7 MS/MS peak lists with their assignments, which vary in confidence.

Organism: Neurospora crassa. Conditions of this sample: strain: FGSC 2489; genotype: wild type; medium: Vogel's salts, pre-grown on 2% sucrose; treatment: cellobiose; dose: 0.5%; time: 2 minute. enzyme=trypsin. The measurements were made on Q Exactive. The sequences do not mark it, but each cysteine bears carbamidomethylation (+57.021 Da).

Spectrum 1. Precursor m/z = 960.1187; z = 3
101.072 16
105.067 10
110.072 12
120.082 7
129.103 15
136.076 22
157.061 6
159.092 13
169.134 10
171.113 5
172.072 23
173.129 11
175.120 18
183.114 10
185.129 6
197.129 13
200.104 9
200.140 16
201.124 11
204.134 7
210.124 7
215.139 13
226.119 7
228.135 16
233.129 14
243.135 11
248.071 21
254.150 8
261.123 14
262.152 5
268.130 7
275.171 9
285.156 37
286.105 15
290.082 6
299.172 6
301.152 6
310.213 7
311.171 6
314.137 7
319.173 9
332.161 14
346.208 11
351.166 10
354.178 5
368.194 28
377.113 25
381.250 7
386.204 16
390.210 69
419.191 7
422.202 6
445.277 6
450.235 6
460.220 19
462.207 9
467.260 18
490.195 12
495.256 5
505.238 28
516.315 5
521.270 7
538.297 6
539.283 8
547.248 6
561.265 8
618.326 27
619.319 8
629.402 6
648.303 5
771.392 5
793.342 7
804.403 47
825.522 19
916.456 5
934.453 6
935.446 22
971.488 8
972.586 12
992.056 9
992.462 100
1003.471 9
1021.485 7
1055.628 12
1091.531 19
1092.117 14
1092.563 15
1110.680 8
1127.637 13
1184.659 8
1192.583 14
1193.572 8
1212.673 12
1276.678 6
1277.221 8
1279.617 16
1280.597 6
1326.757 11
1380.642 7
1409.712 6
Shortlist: {"NGLTVASQYSP[+15.9949]YAQTSTVGMWIDAGSR with an M+2 precursor": "99%"}
Backbone bonds with an ion: 19 of 26; Species: Neurospora crassa
Peak identities: immonium Q at 101.072, immonium Y at 136.076, immonium W at 159.092, int GL at 171.113, b2 at 172.072, int TV-CO at 173.129, y1 at 175.120, int TV-H2O at 183.114, int LT-H2O at 197.129, int AQ at 200.104, int TV at 201.124, int LT at 215.139, y2 at 262.152, b3-NH3 at 268.130, b3 at 285.156, y6-NH3++ at 301.152, y3 at 319.173, b4-H2O at 368.194, b4 at 386.204, y4 at 390.210, b5-H2O at 467.260, y5 at 505.238, b6-H2O at 538.297, b6-NH3 at 539.283, y6 at 618.326, b8 at 771.392, y7 at 804.403, b9-H2O at 916.456, b9 at 934.453, y8 at 935.446, y9 at 992.462, b10 at 1021.485, y10 at 1091.531, y11 at 1192.583, y12 at 1279.617, b12-NH3 at 1280.597, y13 at 1380.642

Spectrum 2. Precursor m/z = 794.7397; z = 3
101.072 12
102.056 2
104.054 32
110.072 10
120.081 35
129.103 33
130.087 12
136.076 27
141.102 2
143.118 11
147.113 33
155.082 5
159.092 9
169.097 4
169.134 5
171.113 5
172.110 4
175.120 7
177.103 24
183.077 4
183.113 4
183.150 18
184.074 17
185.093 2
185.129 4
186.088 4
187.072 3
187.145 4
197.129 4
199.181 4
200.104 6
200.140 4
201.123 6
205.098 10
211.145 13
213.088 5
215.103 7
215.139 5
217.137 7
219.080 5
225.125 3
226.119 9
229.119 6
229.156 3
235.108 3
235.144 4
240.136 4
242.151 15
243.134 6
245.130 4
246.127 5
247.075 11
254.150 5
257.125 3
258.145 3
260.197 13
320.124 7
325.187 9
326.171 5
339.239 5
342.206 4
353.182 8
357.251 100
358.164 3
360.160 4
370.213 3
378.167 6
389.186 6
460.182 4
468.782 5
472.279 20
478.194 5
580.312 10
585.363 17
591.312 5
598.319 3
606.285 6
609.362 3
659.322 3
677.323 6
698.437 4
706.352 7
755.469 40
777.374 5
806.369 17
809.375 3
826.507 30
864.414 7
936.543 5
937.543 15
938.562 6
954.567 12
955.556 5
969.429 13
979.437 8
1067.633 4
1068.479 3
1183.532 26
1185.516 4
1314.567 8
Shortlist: {"GFDSAKAEYVDMIQAGILDPLK with an M+1 precursor": "99%"}
Backbone bonds with an ion: 18 of 21; Species: Neurospora crassa
Peak identities: immonium Q at 101.072, immonium E at 102.056, immonium M at 104.054, immonium F at 120.081, y1-H2O at 129.103, y1-NH3 at 130.087, immonium Y at 136.076, int GI-CO at 143.118, y1 at 147.113, int GI at 171.113, int QA-CO at 172.110, a2 at 177.103, int PL-CO at 183.150, int DP-CO at 185.093, int QA at 200.104, int AK at 200.140, int LD-CO at 201.123, b2 at 205.098, int PL at 211.145, int DP at 213.088, int VD at 215.103, int MI-CO at 217.137, int DM-CO at 219.080, int LD at 229.119, int IQ at 242.151, int MI at 245.130, int DM at 247.075, int QAG at 257.125, y2 at 260.197, b3 at 320.124, int LDP at 326.171, y3-H2O at 339.239, y3 at 357.251, int DMI at 360.160, int YVD at 378.167, b5-H2O at 460.182, y9-H2O++ at 468.782, y4 at 472.279, b5 at 478.194, y5 at 585.363, b6 at 606.285, b7-H2O at 659.322, b7 at 677.323, y6 at 698.437, y7 at 755.469, b8 at 806.369, y8 at 826.507, y9-H2O at 936.543, y9-NH3 at 937.543, y9 at 954.567, b9 at 969.429, y10 at 1067.633, b11 at 1183.532, b12 at 1314.567

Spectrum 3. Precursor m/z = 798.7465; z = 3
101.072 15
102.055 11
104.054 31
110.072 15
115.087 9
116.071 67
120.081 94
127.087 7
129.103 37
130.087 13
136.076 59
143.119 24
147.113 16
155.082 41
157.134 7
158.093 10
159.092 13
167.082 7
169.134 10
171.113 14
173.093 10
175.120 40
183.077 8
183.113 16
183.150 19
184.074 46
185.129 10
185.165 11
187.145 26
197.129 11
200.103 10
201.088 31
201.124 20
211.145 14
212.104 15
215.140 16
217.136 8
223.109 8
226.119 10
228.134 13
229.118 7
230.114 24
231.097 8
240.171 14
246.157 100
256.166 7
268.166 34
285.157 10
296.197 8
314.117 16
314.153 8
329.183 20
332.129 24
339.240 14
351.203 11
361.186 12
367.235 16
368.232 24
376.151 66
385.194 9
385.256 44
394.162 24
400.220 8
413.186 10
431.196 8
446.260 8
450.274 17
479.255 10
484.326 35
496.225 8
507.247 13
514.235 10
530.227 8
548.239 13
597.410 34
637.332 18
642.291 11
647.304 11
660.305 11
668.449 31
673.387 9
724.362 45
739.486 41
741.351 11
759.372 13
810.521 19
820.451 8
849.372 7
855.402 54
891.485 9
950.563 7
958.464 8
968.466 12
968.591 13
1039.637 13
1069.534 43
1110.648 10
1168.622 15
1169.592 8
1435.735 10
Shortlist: {"EAMVTQVAQPGLVTLMSYLDAR with an M+1 precursor": "99%"}
Backbone bonds with an ion: 14 of 21; Species: Neurospora crassa
Peak identities: immonium Q at 101.072, a1 at 102.055, immonium M at 104.054, immonium Y at 136.076, y1-NH3 at 158.093, a2 at 173.093, y1 at 175.120, b2-H2O at 183.077, b2 at 201.088, y2 at 246.157, int PGL at 268.166, b3-H2O at 314.117, int VTQ at 329.183, b3 at 332.129, y3 at 361.186, int PGLV at 367.235, int TQVA at 400.220, b4-H2O at 413.186, b4 at 431.196, b5-H2O at 514.235, y5 at 637.332, b6-H2O at 642.291, b6 at 660.305, y6 at 724.362, b7-H2O at 741.351, b7 at 759.372, y7 at 855.402, b9 at 958.464, y9 at 1069.534, y10 at 1168.622

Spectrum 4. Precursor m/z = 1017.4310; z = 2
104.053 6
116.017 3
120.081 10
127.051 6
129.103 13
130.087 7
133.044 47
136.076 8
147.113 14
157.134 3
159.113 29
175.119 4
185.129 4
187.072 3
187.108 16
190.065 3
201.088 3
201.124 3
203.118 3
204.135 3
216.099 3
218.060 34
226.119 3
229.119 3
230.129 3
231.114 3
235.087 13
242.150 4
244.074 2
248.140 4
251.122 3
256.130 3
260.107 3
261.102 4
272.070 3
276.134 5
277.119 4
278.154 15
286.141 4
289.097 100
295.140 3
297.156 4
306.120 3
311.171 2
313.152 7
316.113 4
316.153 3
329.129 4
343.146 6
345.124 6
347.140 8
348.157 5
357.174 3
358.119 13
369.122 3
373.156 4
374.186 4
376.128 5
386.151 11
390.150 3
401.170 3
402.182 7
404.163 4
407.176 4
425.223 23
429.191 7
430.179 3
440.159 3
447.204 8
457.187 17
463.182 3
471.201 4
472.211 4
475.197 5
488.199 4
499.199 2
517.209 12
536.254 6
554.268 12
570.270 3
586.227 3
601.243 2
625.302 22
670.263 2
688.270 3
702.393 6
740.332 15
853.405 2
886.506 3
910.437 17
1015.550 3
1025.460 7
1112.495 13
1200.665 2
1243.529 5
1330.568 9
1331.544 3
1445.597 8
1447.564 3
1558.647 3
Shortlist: {"SVCGALDSMSDGLDAEFMK with an M+1 precursor": "99%"}
Backbone bonds with an ion: 17 of 18; Species: Neurospora crassa
Peak identities: immonium M at 104.053, immonium F at 120.081, y1-H2O at 129.103, y1-NH3 at 130.087, immonium C(cam) at 133.044, y1 at 147.113, a2 at 159.113, b2 at 187.108, int GAL at 242.150, y2 at 278.154, int DGL at 286.141, int CGA at 289.097, int DAE at 316.113, int LDS at 316.153, b3-H2O at 329.129, b3 at 347.140, int AEF at 348.157, b4-H2O at 386.151, int DGLD at 401.170, int CGAL at 402.182, b4 at 404.163, y3 at 425.223, a5 at 447.204, b5-H2O at 457.187, int DAEF at 463.182, b5 at 475.197, y4-H2O at 536.254, y4 at 554.268, b6-H2O at 570.270, y5 at 625.302, y6 at 740.332, y7 at 853.405, y8 at 910.437, y9 at 1025.460, y10 at 1112.495, y11 at 1243.529, y12 at 1330.568, y13 at 1445.597

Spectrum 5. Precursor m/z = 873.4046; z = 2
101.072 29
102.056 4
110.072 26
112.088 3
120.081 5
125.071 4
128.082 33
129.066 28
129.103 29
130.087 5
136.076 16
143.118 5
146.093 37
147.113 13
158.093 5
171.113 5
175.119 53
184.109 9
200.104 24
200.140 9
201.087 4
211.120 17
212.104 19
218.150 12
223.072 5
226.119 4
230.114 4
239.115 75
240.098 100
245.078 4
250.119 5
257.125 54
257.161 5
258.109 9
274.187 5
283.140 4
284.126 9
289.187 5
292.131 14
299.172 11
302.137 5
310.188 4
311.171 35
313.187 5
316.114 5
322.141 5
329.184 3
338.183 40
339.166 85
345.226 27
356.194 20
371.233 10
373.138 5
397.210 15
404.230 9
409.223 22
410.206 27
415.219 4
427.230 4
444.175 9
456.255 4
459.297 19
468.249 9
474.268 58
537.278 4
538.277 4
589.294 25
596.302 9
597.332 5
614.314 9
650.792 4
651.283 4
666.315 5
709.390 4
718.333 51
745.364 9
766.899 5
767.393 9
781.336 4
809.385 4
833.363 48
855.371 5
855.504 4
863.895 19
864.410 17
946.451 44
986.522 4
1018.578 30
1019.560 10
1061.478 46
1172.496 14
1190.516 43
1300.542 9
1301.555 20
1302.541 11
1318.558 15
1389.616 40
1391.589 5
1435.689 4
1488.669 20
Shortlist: {"QQVAQEDIDEDEAVR with an M+1 precursor": "99%"}
Backbone bonds with an ion: 13 of 14; Species: Neurospora crassa
Peak identities: a1 at 101.072, immonium E at 102.056, immonium R-NH3 at 112.088, int VA-CO at 143.118, y1-NH3 at 158.093, int VA at 171.113, y1 at 175.119, int AQ at 200.104, int EA at 201.087, int QE-CO at 230.114, b2-H2O at 239.115, b2-NH3 at 240.098, int ED at 245.078, b2 at 257.125, y2-NH3 at 257.161, int QE at 258.109, y2 at 274.187, int QVA at 299.172, int DEA at 316.114, b3-H2O at 338.183, b3-NH3 at 339.166, y3 at 345.226, b3 at 356.194, int QED at 373.138, b4-H2O at 409.223, b4-NH3 at 410.206, b4 at 427.230, int AQED at 444.175, y4-H2O at 456.255, y4 at 474.268, b5-H2O at 537.278, b5-H2O iso1 at 538.277, y5 at 589.294, y11-H2O++ at 650.792, y11-NH3++ at 651.283, b6-H2O at 666.315, y6 at 718.333, y7 at 833.363, prec-H2O++ at 863.895, y8 at 946.451, y9 at 1061.478, y10-H2O at 1172.496, y10 at 1190.516, y11-NH3 at 1301.555, y12 at 1389.616, y13 at 1488.669

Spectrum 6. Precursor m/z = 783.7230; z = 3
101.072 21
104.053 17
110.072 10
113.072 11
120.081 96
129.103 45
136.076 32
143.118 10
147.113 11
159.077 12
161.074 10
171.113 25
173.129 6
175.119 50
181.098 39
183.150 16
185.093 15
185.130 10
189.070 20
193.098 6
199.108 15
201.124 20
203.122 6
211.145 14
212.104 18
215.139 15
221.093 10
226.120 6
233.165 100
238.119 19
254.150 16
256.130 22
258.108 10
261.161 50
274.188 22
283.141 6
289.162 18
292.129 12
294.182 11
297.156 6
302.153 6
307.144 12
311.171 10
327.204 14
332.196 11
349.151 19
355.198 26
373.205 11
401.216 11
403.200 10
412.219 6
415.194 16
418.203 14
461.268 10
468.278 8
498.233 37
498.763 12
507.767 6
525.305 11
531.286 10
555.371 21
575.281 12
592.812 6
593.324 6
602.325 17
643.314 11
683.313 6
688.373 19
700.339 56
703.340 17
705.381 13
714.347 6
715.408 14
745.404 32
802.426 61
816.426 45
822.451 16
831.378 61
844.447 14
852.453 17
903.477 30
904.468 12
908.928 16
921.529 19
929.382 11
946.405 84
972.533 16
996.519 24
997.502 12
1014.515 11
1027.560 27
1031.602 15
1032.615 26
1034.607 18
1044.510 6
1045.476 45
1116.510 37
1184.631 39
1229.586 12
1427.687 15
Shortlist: {"FLASISSTANGDPDKELAIENR with an M+1 precursor": "75%", "FLASISSTAN[+0.9840]GDPDKELAIENR": "20%"}
Either deamidation, or the instrument picked a heavier isotope.
Species: Neurospora crassa
Peak identities (top candidate): immonium F at 120.081, y1 at 175.119, a2 at 233.165, b2 at 261.161, y2 at 289.162, b3 at 332.196, b4-H2O at 401.216, y3 at 418.203, y4 at 531.286, y10++ at 592.812, y5 at 602.325, b7-H2O at 688.373, y6 at 715.408, y7 at 844.447, y17++ at 908.928, y8 at 972.533, y20++ at 1044.510, y10 at 1184.631

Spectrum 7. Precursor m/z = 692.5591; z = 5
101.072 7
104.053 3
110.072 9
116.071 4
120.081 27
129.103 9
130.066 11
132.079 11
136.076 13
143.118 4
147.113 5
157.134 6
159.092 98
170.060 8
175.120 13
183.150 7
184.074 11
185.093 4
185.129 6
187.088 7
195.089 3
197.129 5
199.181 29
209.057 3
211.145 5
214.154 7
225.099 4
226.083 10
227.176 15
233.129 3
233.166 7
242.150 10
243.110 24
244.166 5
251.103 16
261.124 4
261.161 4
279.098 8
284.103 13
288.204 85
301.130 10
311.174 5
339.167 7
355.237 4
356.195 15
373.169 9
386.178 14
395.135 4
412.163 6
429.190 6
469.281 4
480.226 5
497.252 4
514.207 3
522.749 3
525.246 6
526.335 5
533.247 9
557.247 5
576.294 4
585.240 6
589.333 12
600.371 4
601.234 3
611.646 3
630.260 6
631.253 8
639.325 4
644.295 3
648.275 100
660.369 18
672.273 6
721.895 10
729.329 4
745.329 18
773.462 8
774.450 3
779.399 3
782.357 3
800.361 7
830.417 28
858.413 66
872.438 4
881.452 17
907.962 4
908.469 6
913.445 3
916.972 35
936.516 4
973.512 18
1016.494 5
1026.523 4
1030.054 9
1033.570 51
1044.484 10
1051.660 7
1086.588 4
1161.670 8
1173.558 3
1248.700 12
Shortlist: {"RNDFDPLWNQLLIAGFDGHSKPYLASVDLR with an M+1 precursor": "55%", "RNDFDPLWN[+0.9840]QLLIAGFDGHSKPYLASVDLR": "35%", "RNDFDPLWNQ[+0.9840]LLIAGFDGHSKPYLASVDLR": "10%"}
Either deamidation, or the instrument picked a heavier isotope.
Species: Neurospora crassa
Peak identities (top candidate): immonium Q at 101.072, immonium H at 110.072, immonium F at 120.081, immonium Y at 136.076, int IA-CO at 157.134, immonium W at 159.092, y1 at 175.120, int PL-CO at 183.150, int IA at 185.129, int GH at 195.089, int LL-CO at 199.181, int PL at 211.145, int QL-CO at 214.154, int HS at 225.099, int LL at 227.176, int PY-CO at 233.129, int QL at 242.150, int NQ at 243.110, int PY at 261.124, y2 at 288.204, int WN at 301.130, int QLL at 355.237, int NQL at 356.195, b6++ at 373.169, b3 at 386.178, int WNQ at 429.190, int NQLL at 469.281, b8++ at 522.749, b4 at 533.247, y5 at 589.333, y17+++ at 611.646, b5-H2O at 630.260, b5-NH3 at 631.253, int PLWNQ at 639.325, b5 at 648.275, y6 at 660.369, y13++ at 721.895, b6 at 745.329, y7 at 773.462, y14++ at 779.399, a7 at 830.417, b7 at 858.413, y16-H2O++ at 872.438, y16++ at 881.452, y17-H2O++ at 907.962, y17-H2O++ iso1 at 908.469, y17++ at 916.972, y8 at 936.516, y18++ at 973.512, a8 at 1016.494, y19++ at 1030.054, y9 at 1033.570, b8 at 1044.484, y20++ at 1086.588, y10 at 1161.670, y11 at 1248.700